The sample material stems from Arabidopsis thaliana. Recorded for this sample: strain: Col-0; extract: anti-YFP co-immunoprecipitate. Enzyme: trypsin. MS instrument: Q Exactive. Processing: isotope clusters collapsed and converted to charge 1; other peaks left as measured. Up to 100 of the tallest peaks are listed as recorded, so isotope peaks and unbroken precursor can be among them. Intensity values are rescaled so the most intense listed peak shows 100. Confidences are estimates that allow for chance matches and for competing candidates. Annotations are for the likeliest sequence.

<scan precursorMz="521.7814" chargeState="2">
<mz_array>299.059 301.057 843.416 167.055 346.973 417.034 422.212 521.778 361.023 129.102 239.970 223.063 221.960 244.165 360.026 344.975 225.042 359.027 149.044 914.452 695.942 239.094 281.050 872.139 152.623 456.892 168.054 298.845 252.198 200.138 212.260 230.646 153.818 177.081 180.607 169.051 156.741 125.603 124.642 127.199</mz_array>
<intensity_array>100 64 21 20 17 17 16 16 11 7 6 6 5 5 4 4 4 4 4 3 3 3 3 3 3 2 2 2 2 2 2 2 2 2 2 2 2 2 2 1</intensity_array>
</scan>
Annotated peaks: 244.165 -> y2; 843.416 -> y8; 422.212 -> y8^2; 914.452 -> y9; 200.138 -> b2; 129.102 -> y1-H2O; 521.778 -> precursor^2
Sequence: KAPSQEASPK (fairly high)
Molecular formula: C44H75N13O16
Organism: Arabidopsis thaliana
Measured neutral mass: 1041.548 Da
Order not fixed by the main ion series: P3-S8, P9-K10